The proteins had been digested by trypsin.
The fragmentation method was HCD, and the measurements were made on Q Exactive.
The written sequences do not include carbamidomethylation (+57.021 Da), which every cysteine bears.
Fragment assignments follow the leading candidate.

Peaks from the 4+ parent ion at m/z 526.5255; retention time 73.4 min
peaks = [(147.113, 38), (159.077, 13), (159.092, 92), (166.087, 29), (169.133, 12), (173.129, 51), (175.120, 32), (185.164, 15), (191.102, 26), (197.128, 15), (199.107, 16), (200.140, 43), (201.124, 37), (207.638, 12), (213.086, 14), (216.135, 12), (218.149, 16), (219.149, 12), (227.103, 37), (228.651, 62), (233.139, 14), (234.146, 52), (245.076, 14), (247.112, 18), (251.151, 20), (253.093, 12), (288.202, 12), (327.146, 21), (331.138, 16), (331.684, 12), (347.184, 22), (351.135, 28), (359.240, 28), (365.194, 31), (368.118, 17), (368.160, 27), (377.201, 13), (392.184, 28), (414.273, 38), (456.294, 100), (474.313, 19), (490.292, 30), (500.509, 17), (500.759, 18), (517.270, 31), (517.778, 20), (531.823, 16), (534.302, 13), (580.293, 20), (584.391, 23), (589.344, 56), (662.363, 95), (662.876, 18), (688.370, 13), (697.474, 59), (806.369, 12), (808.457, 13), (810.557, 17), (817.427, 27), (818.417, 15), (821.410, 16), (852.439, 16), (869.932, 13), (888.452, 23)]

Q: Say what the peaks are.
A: y1+ +R at 175.12; y2+ +L at 288.20; y3+ +A at 359.24; y4+ +P at 456.29; y4++ at 228.65; y5+ +K at 584.39; y6+ +I at 697.47; y7+ +I at 810.56; y8++ +H at 474.31; y9++ +D at 531.82; y10++ +D at 589.34; y11++ +F at 662.88; y14++ +DDS at 821.41; y15++ +P at 869.93; y15+++ at 580.29; b3+ +NIH at 365.19; b3-H2O+ at 347.18; a2+ at 200.14; internal DDH at 368.12

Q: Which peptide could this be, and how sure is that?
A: NIHPDDSFDDHIIKPALR
Conf.: confident